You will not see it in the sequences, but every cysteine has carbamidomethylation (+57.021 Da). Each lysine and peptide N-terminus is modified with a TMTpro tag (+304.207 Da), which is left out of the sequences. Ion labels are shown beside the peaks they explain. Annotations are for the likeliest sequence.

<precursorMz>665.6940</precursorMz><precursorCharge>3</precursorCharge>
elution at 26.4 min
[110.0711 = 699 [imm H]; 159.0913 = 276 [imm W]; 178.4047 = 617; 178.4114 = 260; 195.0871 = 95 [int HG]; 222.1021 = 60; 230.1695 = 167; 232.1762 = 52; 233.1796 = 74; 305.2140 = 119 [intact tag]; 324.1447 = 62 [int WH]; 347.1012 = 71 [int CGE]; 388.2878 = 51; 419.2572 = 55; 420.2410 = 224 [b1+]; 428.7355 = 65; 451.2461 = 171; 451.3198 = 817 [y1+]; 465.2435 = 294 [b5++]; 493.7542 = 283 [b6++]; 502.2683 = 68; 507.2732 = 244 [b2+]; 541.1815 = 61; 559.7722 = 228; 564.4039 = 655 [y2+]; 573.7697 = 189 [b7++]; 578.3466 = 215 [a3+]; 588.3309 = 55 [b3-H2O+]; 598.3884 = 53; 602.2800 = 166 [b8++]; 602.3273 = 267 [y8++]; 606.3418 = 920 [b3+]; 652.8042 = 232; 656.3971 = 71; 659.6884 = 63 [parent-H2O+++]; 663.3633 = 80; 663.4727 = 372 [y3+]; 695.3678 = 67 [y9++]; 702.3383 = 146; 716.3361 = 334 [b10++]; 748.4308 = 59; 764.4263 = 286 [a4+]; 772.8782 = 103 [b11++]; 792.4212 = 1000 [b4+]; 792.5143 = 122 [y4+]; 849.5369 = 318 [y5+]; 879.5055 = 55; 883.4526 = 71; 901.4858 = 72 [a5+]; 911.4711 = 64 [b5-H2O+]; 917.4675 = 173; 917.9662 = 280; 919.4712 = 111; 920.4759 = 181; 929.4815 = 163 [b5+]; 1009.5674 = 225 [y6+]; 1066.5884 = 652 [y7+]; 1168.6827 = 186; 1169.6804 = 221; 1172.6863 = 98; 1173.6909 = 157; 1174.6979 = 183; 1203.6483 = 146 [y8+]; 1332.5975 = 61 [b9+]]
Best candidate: DSVWHGCGEVLK (0.99)
Molecular formula: C76[13C]14H141N19[15N]4O25S
Monoisotopic mass: 1994.0541 Da
Mass error: +3.1 ppm
Explained intensity: 69%
Cleavages seen: 11 of 11
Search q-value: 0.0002
Taxon: Homo sapiens
Precursor neutral mass: 1994.060 Da
Order not shown by the fragments: none

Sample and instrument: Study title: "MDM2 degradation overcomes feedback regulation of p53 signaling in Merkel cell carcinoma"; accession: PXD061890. The sample derives from Homo sapiens. Proteins were cut into peptides with trypsin. Instrument: Orbitrap Fusion Lumos (fragmentation by HCD).